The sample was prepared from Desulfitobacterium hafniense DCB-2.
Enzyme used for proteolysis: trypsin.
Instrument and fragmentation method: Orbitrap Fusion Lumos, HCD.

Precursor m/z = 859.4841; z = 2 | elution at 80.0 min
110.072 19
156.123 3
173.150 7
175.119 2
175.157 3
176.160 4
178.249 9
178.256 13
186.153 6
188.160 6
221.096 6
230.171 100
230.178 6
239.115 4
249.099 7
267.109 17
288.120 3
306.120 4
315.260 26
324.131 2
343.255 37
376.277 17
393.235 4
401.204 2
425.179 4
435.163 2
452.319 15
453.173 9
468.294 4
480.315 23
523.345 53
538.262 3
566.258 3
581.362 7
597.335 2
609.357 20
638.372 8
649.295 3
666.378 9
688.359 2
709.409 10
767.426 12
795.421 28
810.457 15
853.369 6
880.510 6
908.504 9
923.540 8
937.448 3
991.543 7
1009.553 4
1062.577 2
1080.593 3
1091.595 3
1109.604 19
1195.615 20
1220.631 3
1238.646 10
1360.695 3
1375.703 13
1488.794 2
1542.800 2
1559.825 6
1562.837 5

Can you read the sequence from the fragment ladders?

The precursor's neutral mass is 1716.954 Da, given m/z 859.4841 and charge 2+.

y series, C-terminal residue first, counted from water plus a proton (19.018):
y1 376.277: +357.259 = K(+229.16)
y2 523.345: +147.068 = F
y3 638.372: +115.027 = D
y4 709.409: +71.037 = A
y5 810.457: +101.048 = T
y6 923.540: +113.083 = L/I
y ion 1109.604: +186.064 = a gap that fits W, or A + D, or E + G (order open)
y ion 1238.646: +129.042 = E
y ion 1375.703: +137.057 = H
Subtracting the last y ion from MH+: 342.26 = L/I with the terminal +229.16

b ladder from the N-terminus, baseline proton = 1.007:
b1 343.255: +342.248 = L/I with the terminal +229.16
b2 480.315: +137.060 = H
b3 609.357: +129.042 = E
b4 666.378: +57.021 = G
b5 795.421: +129.043 = E
b6 908.504: +113.083 = L/I
b7 1009.553: +101.049 = T
b8 1080.593: +71.040 = A
b9 1195.615: +115.022 = D
Remaining mass between the last b ion and MH+ - H2O: 504.34 = a gap that fits F + K(+229.16) (order open)

The peptide in the match is [+229.1629]-LHEGELTADFK[+229.1629], at 1716.945 Da by calculation. Caveat: nothing in these steps tells L from I.

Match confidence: 0.99
Fragment matches: 110.072 is Imm-H | 230.171 is tag ion | 239.115 is int HE-CO | 249.099 is int HE-H2O | 267.109 is int HE | 288.120 is int TAD | 306.120 is int HEG-H2O | 315.260 is a1 | 324.131 is int HEG | 343.255 is b1 | 376.277 is y1 | 401.204 is int GELT | 452.319 is a2 | 453.173 is int HEGE | 480.315 is b2 | 523.345 is y2 | 581.362 is a3 | 609.357 is b3 | 638.372 is y3 | 666.378 is b4 | 688.359 is y10++ | 709.409 is y4 | 767.426 is a5 | 795.421 is b5 | 810.457 is y5 | 880.510 is a6 | 908.504 is b6 | 923.540 is y6 | 991.543 is b7-H2O | 1009.553 is b7 | 1062.577 is b8-H2O | 1080.593 is b8 | 1091.595 is y8-H2O | 1109.604 is y8 | 1195.615 is b9 | 1220.631 is y9-H2O | 1238.646 is y9 | 1375.703 is y10